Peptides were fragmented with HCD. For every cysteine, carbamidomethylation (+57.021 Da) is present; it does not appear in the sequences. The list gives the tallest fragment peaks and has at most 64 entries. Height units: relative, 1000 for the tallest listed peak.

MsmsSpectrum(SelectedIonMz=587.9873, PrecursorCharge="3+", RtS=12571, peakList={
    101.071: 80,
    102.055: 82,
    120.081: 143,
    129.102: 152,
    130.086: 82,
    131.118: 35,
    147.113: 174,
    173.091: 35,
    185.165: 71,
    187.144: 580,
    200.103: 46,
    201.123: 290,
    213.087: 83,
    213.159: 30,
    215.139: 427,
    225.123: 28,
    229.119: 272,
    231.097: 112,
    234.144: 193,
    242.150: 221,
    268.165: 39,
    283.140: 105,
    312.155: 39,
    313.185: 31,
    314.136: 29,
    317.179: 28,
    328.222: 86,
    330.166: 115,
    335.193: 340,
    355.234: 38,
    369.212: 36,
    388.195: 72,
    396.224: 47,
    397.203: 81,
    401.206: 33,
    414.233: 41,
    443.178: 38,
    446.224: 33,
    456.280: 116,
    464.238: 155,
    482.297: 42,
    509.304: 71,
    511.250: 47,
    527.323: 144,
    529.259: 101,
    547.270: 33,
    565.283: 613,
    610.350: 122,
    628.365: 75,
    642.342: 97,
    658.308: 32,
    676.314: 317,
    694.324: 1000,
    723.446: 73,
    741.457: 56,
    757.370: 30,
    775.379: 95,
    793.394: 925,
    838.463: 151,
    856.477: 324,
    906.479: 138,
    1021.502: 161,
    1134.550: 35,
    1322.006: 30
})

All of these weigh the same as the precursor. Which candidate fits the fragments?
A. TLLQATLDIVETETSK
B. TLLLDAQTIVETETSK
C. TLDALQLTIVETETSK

A. Counting the matched b and y ions gives 18 for A, 13 for B and 15 for C.

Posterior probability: 99%
Interpreted peaks: {"Imm-Q": 101.07, "Imm-E": 102.06, "y1-H2O": 129.10, "y1-NH3": 130.09, "y1": 147.11, "internal AT": 173.09, "internal IV-CO": 185.17, "a2": 187.14, "internal QA": 200.10, "internal LD-CO": 201.12, "internal ET-H2O": 213.09, "internal IV": 213.16, "b2": 215.14, "internal LD": 229.12, "internal ET": 231.10, "y2": 234.14, "internal LQ": 242.15, "internal TLD-H2O": 312.16, "internal LQA": 313.19, "y3-H2O": 317.18, "b3": 328.22, "internal TLD": 330.17, "y3": 335.19, "internal LLQ": 355.23, "y7-H2O^2": 388.20, "y7^2": 397.20, "internal ATLD": 401.21, "internal LQAT": 414.23, "y4-H2O": 446.22, "b4": 456.28, "y4": 464.24, "b5-H2O": 509.30, "y9^2": 511.25, "b5": 527.32, "y5-H2O": 547.27, "y5": 565.28, "b6-H2O": 610.35, "b6": 628.37, "y6-H2O": 676.31, "y6": 694.32, "b7-H2O": 723.45, "b7": 741.46, "y7-H2O": 775.38, "y7": 793.39, "b8-H2O": 838.46, "b8": 856.48, "y8": 906.48, "y9": 1021.50}